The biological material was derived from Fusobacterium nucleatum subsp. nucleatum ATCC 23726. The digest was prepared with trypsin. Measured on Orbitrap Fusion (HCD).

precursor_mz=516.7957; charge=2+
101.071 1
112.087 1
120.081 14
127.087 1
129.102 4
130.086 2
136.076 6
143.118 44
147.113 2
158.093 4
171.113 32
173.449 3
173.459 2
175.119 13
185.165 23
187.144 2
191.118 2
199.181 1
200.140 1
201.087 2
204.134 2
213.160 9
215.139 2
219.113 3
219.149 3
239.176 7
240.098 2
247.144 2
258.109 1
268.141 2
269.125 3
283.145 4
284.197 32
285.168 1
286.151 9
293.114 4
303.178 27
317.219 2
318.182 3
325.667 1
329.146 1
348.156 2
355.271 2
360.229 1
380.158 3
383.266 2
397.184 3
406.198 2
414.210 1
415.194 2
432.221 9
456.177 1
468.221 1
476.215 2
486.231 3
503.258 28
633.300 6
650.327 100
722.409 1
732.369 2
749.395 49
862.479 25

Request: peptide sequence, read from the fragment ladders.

The precursor m/z of 516.7957 at charge 2+ translates to a neutral mass of 1031.577 Da.

y-ion ladder, read starting at the C-terminus, from H2O plus a proton (19.018):
y1 175.119: +156.101 = R
y2 303.178: +128.059 = Q
y3 432.221: +129.043 = E
y4 503.258: +71.037 = A
y5 650.327: +147.069 = F
y6 749.395: +99.068 = V
y7 862.479: +113.084 = L/I
Spacing between the final y ion and MH+: 170.11 = possibly A + V, or G + L/I (order not shown)

b ladder, read from the N-terminal end, beginning with a proton (1.007):
b2 171.113: +170.106 = possibly A + V, or G + L/I (order not shown)
b3 284.197: +113.084 = L/I
b4 383.266: +99.069 = V

Combined: [170.106 Da]LVFAEQR. These steps give only the mass of each gap. Read L as L or I.

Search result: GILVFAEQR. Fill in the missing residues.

170.106 = GI (calculated 170.106)
Total: 1031.576 Da calculated, 1031.577 Da from the precursor.

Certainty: secure
Annotated peaks:
650.327: y5
749.395: y6
143.118: a2
284.197: b3
171.113: b2
503.258: y4
303.178: y2
862.479: y7
185.165: int. LV-CO
120.081: immonium F
175.119: y1
286.151: y2-NH3
432.221: y3
213.160: int. LV
633.300: y5-NH3
158.093: y1-NH3
219.149: int. VF-CO
219.113: int. FA
318.182: int. VFA
486.231: y4-NH3
247.144: int. VF
348.156: int. FAE
191.118: int. FA-CO
240.098: int. EQ-H2O
415.194: y3-NH3
383.266: b4
732.369: y6-NH3
355.271: a4
201.087: int. AE
476.215: int. FAEQ
258.109: int. EQ
329.146: int. AEQ
325.667: y5^2
285.168: y2-H2O
360.229: int. LVF
414.210: y3-H2O
101.071: immonium Q
112.087: immonium R-NH3